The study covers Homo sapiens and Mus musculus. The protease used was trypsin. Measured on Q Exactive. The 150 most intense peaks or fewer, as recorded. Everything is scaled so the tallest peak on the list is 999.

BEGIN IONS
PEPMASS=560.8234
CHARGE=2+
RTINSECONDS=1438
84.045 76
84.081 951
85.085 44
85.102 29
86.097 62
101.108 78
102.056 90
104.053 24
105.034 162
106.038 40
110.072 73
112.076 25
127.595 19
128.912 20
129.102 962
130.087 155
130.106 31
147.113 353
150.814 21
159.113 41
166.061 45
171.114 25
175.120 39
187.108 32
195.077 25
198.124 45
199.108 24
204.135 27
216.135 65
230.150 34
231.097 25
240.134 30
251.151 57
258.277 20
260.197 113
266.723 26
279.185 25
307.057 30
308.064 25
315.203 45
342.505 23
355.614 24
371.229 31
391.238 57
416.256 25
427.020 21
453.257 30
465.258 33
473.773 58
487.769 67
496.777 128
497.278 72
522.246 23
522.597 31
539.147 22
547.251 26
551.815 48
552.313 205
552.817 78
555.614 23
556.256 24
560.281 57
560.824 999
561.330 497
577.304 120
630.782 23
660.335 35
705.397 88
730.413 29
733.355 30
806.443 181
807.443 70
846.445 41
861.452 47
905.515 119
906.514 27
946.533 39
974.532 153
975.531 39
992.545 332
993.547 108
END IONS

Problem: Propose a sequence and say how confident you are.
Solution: KSVTKGEMLK (firm, 99%)

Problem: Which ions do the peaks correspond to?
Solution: 84.045 = immonium E-H2O; 84.081 = immonium K-NH3; 85.085 = immonium K-NH3 iso1; 86.097 = immonium L/I; 101.108 = a1; 102.056 = immonium E; 104.053 = immonium M; 129.102 = y1-H2O; 130.087 = y1-NH3; 130.106 = y1-H2O iso1; 147.113 = y1; 159.113 = internal SV-CO; 187.108 = internal SV; 198.124 = b2-H2O; 199.108 = b2-NH3; 216.135 = b2; 230.150 = internal TK; 260.197 = y2; 315.203 = b3; 391.238 = y3; 416.256 = b4; 453.257 = y8²⁺; 487.769 = b9²⁺; 496.777 = y9²⁺; 497.278 = y9²⁺ iso1; 551.815 = p-H2O²⁺; 552.313 = p-NH3²⁺; 552.817 = p-NH3²⁺ iso1; 560.824 = p²⁺; 561.330 = p²⁺ iso1; 577.304 = y5; 705.397 = y6; 730.413 = b7; 806.443 = y7; 807.443 = y7 iso1; 861.452 = b8; 905.515 = y8; 906.514 = y8 iso1; 974.532 = b9; 975.531 = b9 iso1; 992.545 = y9; 993.547 = y9 iso1